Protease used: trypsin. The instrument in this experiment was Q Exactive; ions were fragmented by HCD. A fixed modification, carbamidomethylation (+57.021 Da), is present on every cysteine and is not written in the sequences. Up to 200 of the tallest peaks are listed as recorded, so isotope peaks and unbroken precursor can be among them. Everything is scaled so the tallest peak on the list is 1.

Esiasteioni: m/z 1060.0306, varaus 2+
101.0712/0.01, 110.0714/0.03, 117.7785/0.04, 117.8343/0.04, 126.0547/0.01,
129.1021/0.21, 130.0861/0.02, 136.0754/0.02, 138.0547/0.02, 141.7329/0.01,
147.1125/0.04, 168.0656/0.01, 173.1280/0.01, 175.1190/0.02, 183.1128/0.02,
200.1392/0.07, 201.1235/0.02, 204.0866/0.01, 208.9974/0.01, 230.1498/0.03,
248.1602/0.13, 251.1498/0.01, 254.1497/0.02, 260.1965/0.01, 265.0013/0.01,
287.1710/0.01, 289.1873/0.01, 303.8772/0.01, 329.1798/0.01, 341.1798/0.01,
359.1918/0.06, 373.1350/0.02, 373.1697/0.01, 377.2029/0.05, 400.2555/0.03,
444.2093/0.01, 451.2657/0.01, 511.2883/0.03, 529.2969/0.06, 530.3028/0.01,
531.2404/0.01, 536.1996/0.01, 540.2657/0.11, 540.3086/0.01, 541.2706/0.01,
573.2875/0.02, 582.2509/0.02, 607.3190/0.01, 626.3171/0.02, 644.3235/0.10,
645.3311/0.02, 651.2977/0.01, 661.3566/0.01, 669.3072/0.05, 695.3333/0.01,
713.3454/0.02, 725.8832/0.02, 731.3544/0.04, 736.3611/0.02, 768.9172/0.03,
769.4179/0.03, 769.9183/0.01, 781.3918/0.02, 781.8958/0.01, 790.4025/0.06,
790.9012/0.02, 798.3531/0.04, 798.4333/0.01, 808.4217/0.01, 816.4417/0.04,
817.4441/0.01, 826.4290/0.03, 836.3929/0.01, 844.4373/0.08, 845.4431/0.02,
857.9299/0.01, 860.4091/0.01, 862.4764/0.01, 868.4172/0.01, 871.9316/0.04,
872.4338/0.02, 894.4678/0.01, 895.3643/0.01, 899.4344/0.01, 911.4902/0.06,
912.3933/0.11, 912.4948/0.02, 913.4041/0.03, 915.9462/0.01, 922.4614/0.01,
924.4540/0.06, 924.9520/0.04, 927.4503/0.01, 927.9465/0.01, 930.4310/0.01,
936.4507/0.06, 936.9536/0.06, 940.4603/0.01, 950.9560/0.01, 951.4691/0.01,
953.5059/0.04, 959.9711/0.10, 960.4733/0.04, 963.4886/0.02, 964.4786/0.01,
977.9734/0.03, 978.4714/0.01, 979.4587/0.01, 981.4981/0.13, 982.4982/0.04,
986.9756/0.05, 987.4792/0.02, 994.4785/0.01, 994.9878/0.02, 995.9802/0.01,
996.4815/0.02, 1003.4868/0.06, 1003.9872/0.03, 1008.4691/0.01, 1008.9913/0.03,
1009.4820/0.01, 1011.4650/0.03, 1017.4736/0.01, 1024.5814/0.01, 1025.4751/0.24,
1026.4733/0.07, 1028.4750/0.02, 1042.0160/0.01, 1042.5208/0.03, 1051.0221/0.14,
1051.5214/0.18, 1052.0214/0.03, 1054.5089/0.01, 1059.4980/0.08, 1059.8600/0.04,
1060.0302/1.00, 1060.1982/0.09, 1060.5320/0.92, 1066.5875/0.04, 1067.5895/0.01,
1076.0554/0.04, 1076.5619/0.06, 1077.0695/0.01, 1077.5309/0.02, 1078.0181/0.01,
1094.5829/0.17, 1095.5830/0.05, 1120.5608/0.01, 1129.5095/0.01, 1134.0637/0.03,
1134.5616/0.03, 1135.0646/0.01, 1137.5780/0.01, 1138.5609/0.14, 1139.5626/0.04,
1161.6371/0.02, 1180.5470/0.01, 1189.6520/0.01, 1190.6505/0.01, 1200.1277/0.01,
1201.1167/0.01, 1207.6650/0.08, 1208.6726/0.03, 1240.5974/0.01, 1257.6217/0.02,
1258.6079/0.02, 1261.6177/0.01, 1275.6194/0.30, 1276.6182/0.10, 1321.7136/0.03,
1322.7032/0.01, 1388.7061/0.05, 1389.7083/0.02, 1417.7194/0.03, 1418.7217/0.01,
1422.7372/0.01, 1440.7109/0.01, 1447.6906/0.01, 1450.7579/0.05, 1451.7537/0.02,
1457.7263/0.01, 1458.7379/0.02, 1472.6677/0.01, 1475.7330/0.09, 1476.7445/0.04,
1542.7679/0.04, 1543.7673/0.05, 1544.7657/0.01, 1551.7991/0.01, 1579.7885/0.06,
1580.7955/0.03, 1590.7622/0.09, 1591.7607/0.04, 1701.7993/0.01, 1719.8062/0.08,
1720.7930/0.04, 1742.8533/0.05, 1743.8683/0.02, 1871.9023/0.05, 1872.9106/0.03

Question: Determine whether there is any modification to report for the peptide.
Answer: No modification to report.

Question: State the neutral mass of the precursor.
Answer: Evaluating 2 × (m/z − 1.00728) gives 2118.047 Da.

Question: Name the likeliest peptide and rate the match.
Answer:
1. LSAKEDSIHILNEEYETK [99%]

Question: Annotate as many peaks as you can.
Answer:
m/z 110.0714: H immonium
m/z 129.1021: y1-H2O
m/z 130.0861: y1-NH3
m/z 136.0754: Y immonium
m/z 147.1125: y1
m/z 173.1280: a2
m/z 183.1128: b2-H2O
m/z 200.1392: internal-AK
m/z 201.1235: b2
m/z 230.1498: y2-H2O
m/z 248.1602: y2
m/z 251.1498: internal-IH
m/z 254.1497: b3-H2O
m/z 287.1710: internal-SAK
m/z 329.1798: internal-AKE
m/z 359.1918: y3-H2O
m/z 373.1350: internal-NEE
m/z 373.1697: internal-KED
m/z 377.2029: y3
m/z 400.2555: b4
m/z 444.2093: internal-AKED
m/z 451.2657: internal-SIHI
m/z 511.2883: b5-H2O
m/z 529.2969: b5
m/z 530.3028: b5 iso1
m/z 536.1996: internal-NEEY
m/z 540.2657: y4
m/z 541.2706: y4 iso1
m/z 626.3171: b6-H2O
m/z 644.3235: b6
m/z 645.3311: b6 iso1
m/z 651.2977: y5-H2O
m/z 661.3566: b12 2+
m/z 669.3072: y5
m/z 713.3454: b7-H2O
m/z 725.8832: b13 2+
m/z 731.3544: b7
m/z 781.3918: b14-H2O 2+
m/z 781.8958: b14-H2O 2+ iso1
m/z 790.4025: b14 2+
m/z 790.9012: b14 2+ iso1
m/z 798.3531: y6
m/z 816.4417: a8
m/z 817.4441: a8 iso1
m/z 826.4290: b8-H2O
m/z 844.4373: b8
m/z 845.4431: b8 iso1
m/z 860.4091: y14 2+
m/z 871.9316: b15 2+
m/z 872.4338: b15 2+ iso1
m/z 895.3643: y7-NH3
m/z 912.3933: y7
m/z 913.4041: y7 iso1
m/z 915.9462: y15-NH3 2+
m/z 924.4540: y15 2+
m/z 924.9520: y15 2+ iso1
m/z 927.4503: b16-H2O 2+
m/z 927.9465: b16-H2O 2+ iso1
m/z 936.4507: b16 2+
m/z 936.9536: b16 2+ iso1
m/z 953.5059: a9
m/z 959.9711: y16 2+
m/z 960.4733: y16 2+ iso1
m/z 963.4886: b9-H2O
m/z 964.4786: b9-NH3
m/z 977.9734: b17-H2O 2+
m/z 978.4714: b17-H2O 2+ iso1
m/z 981.4981: b9
m/z 982.4982: b9 iso1
m/z 986.9756: b17 2+
m/z 987.4792: b17 2+ iso1
m/z 994.4785: y17-H2O 2+
m/z 1003.4868: y17 2+
m/z 1003.9872: y17 2+ iso1
m/z 1025.4751: y8
m/z 1026.4733: y8 iso1
m/z 1051.0221: precursor-H2O 2+
m/z 1051.5214: precursor-H2O 2+ iso1
m/z 1052.0214: precursor-H2O 2+ iso2
m/z 1060.0302: precursor 2+
m/z 1060.5320: precursor 2+ iso1
m/z 1066.5875: a10
m/z 1067.5895: a10 iso1
m/z 1076.5619: b10-H2O
m/z 1094.5829: b10
m/z 1095.5830: b10 iso1
m/z 1138.5609: y9
m/z 1139.5626: y9 iso1
m/z 1189.6520: b11-H2O
m/z 1190.6505: b11-H2O iso1
m/z 1207.6650: b11
m/z 1208.6726: b11 iso1
m/z 1275.6194: y10
m/z 1276.6182: y10 iso1
m/z 1321.7136: b12
m/z 1388.7061: y11
m/z 1389.7083: y11 iso1
m/z 1450.7579: b13
m/z 1451.7537: b13 iso1
m/z 1457.7263: y12-H2O
m/z 1475.7330: y12
m/z 1476.7445: y12 iso1
m/z 1551.7991: a14
m/z 1579.7885: b14
m/z 1580.7955: b14 iso1
m/z 1590.7622: y13
m/z 1591.7607: y13 iso1
m/z 1701.7993: y14-H2O
m/z 1719.8062: y14
m/z 1742.8533: b15
m/z 1743.8683: b15 iso1
m/z 1871.9023: b16
m/z 1872.9106: b16 iso1

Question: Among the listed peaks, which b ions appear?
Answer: b2, b4, b5, b6, b7, b8, b9, b10, b11, b12, b13, b14, b15, b16 and b17.

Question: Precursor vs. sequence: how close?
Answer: The calculated m/z is 1060.0313, so the error is -0.7 ppm.

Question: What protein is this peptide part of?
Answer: Golgin subfamily A member 4 (GOLGA4, Q13439), residues 931 to 948.